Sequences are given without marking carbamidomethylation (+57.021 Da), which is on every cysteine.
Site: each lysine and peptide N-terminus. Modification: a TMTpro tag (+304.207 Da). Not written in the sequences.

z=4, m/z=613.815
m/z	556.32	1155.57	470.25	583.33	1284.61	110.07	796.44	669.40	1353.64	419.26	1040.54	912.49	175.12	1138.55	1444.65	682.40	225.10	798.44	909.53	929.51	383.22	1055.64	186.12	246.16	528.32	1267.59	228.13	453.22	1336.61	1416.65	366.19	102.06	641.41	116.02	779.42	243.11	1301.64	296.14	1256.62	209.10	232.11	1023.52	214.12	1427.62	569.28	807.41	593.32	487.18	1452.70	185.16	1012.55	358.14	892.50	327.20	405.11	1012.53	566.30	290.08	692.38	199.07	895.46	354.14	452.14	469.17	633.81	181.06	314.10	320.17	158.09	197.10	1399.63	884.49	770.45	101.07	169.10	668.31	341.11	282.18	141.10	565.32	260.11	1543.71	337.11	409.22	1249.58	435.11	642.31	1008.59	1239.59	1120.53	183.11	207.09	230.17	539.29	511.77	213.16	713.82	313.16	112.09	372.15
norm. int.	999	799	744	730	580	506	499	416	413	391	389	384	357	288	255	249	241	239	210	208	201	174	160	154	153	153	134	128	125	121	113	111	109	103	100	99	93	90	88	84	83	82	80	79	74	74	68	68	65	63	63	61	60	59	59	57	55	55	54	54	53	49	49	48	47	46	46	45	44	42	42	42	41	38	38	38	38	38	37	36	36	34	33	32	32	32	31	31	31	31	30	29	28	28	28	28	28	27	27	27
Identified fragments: 175.12 y1 +R; 246.16 y2 +A; 383.22 y3 +H; 470.25 y4 +S; 583.33 y5 +I; 682.40 y6 +V; 796.44 y7 +N; 909.53 y8 +L; 1008.59 y9 +V; 419.26 b1 +N; 556.32 b2 +H; 669.40 b3 +I; 798.44 b4 +E; 912.49 b5 +N; 1040.54 b6 +Q; 1155.57 b7 +D; 1284.61 b8 +E; 1444.65 b9 +C; 1543.71 b10 +V; 158.09 y1-NH3; 366.19 y3-NH3; 453.22 y4-NH3; 565.32 y5-H2O; 566.30 y5-NH3; 779.42 y7-NH3; 892.50 y8-NH3; 539.29 b2-NH3; 895.46 b5-NH3; 1023.52 b6-NH3; 511.77 b6-H2O 2+; 1138.55 b7-NH3; 569.28 b7-H2O 2+; 1267.59 b8-NH3; 633.81 b8-H2O 2+; 1427.62 b9-NH3; 713.82 b9-H2O 2+; 528.32 a2; 641.41 a3; 770.45 a4; 884.49 a5; 1012.55 a6; 1256.62 a8; 1416.65 a9; 185.16 int VL-CO; 186.12 int NV-CO; 197.10 int SH-CO; 207.09 int SH-H2O; 209.10 int HA; 213.16 int VL; 214.12 int NV; 225.10 int SH; 228.13 int LN; 232.11 int CV-CO; 243.11 int NQ; 260.11 int CV; 290.08 int EC; 296.14 int SHA; 327.20 int VLN; 354.14 int ENQ-H2O; 358.14 int NQD; 372.15 int ENQ; 405.11 int DEC; 409.22 int ISHA; 487.18 int ENQD; 101.07 Imm-Q; 102.06 Imm-E; 110.07 Imm-H; 112.09 Imm-R-NH3
Top hit: NHIENQDECVLNVISHAR
Certainty: 99%
Alternative assignments: none
Elemental formula: C96[13C]7H167N31[15N]2O34S; Share of listed intensity explained: 84%; Backbone bonds with an ion: 17 of 17; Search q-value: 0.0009; From protein: Large ribosomal subunit protein mL37 (MRPL37, Q9BZE1); Residues: 145-162; Stretches of unproven order: none

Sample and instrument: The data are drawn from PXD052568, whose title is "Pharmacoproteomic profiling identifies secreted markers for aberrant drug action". Material from Homo sapiens was analysed. The sample: strain: HepaRG. The digest was prepared with trypsin.